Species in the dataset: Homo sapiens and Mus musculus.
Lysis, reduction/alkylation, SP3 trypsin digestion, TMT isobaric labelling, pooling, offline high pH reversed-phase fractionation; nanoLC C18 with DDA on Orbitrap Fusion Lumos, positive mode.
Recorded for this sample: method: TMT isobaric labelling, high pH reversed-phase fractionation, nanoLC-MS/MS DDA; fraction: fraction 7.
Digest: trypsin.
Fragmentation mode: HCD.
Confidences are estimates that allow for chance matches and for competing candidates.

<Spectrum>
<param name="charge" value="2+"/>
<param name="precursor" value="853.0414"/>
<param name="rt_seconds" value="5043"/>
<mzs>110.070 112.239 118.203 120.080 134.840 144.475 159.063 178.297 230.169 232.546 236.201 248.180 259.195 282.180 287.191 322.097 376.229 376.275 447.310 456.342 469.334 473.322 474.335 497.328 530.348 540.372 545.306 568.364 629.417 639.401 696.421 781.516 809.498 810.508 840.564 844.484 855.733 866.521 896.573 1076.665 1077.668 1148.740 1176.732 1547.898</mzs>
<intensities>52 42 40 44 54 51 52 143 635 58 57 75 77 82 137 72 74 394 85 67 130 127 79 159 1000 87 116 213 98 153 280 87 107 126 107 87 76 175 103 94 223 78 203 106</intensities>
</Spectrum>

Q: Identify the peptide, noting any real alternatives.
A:
  [TMT6plex]-GPLAAGLGPLVPGK[TMT6plex] (0.99)

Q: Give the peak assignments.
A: 376.275 = y1, 530.348 = y3, 629.417 = y4, 896.573 = y7, 287.191 = b1, 497.328 = b3, 568.364 = b4, 639.401 = b5, 696.421 = b6, 866.521 = b8, 1076.665 = b10, 259.195 = a1, 469.334 = a3, 540.372 = a4, 282.180 = int. PLA, 230.169 = tag ion

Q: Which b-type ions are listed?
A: b1, b3, b4, b5, b6, b8 and b10.

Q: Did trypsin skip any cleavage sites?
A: None were missed.

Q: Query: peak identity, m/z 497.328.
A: The signal at m/z 497.328 corresponds to b3, namely the first 3 residues (GPL), charge 1+.

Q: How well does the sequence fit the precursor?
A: Compared with the calculated m/z (853.0425), the error amounts to -1.2 ppm.